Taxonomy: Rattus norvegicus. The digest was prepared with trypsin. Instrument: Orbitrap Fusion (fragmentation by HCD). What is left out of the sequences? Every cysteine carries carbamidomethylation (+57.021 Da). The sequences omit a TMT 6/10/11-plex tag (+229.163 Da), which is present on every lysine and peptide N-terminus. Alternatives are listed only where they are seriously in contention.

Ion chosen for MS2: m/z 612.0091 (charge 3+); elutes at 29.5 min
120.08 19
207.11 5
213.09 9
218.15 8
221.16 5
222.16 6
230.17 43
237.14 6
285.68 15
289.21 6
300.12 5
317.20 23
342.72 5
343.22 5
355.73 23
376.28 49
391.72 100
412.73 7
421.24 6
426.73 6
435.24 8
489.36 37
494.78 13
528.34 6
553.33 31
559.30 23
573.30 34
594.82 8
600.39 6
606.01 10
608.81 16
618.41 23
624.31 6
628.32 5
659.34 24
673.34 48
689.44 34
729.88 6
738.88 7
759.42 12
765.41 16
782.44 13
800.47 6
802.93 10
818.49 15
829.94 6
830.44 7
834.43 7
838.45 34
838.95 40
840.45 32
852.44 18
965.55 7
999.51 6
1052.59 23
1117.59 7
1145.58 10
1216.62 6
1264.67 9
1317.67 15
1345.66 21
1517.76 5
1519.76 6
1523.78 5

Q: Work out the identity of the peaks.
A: 391.72 [b5++] | 376.28 [y1+] | 673.34 [b10++] | 230.17 [whole tag] | 489.36 [y2+] | 689.44 [y4+] | 573.30 [b8++] | 553.33 [b3-NH3+] | 1052.59 [y7+] | 618.41 [y3+] | 317.20 [b1+] | 1345.66 [b10+] | 120.08 [immonium F] | 852.44 [b6-NH3+] | 765.41 [b5-NH3+] | 608.81 [b9++] | 818.49 [y5+] | 285.68 [b3++] | 1317.67 [a10+] | 782.44 [b5+] | 759.42 [y11++] | 606.01 [precursor-H2O+++] | 1145.58 [b8+] | 1264.67 [y9+] | 213.09 [PD internal] | 435.24 [b6++] | 965.55 [y6+] | 1117.59 [a8+] | 999.51 [b7-NH3+] | 426.73 [b6-NH3++] | 729.88 [b11++] | 600.39 [y3-H2O+] | 289.21 [a1+] | 1216.62 [b9+] | 800.47 [y5-H2O+] | 300.12 [PDS internal]

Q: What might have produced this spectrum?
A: SPRPDSFEAEIK
Reliability: firm
Other contenders: n/a

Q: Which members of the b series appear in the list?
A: b1, b3, b5, b6, b8, b9, b10 and b11.

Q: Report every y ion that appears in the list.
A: y1, y2, y3, y4, y5, y6, y7, y9 and y11.